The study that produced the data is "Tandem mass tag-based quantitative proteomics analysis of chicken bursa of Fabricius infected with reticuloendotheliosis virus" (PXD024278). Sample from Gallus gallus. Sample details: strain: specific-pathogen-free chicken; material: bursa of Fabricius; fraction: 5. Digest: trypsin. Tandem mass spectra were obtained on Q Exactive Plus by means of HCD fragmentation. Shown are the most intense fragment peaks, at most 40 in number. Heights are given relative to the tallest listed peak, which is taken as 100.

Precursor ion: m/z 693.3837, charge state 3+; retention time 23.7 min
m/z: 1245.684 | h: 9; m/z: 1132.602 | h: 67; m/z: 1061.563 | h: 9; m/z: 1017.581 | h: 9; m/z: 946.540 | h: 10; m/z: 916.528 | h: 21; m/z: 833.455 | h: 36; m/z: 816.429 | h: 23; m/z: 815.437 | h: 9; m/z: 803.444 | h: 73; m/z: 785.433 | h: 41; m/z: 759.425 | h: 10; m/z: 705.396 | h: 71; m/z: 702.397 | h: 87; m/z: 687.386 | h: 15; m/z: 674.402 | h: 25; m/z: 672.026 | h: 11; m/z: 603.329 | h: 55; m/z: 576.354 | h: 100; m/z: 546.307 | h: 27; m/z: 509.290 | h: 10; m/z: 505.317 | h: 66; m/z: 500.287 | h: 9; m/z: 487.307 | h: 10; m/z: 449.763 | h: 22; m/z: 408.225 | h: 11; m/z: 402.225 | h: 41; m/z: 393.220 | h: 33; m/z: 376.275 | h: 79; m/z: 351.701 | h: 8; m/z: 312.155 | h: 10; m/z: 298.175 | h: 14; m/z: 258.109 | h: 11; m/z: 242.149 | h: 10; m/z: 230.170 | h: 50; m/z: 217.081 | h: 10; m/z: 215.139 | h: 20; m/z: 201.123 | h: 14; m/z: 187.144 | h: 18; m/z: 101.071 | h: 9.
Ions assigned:
376.275,y1
505.317,y2
576.354,y3
705.396,y4
833.455,y5
946.540,y6
1061.563,y7
546.307,b3
603.329,b4
702.397,b5
803.444,b6
916.528,b7
1017.581,b8
1132.602,b9
1245.684,b10
487.307,y2-H2O
815.437,y5-H2O
816.429,y5-NH3
408.225,y5-H2O^2+
785.433,b6-H2O
674.402,a5
687.386,prec-H2O^3+
187.144,internal TL-CO
201.123,internal VT
215.139,internal TL
217.081,internal TD
242.149,internal LQ
258.109,internal QE
101.071,imm(Q)
230.170,cleaved tag
Potential peptides: {"[TMT6plex]-STQGVTLTDLQEAEK[TMT6plex]": 0.99}
Elemental formula: C83[13C]8H154N20[15N]2O32
Monoisotopic mass: 2077.1309 Da
Backbone bonds with an ion: 12 of 14
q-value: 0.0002
Precursor neutral mass: 2077.129 Da
Order not fixed by the main ion series: S1-Q3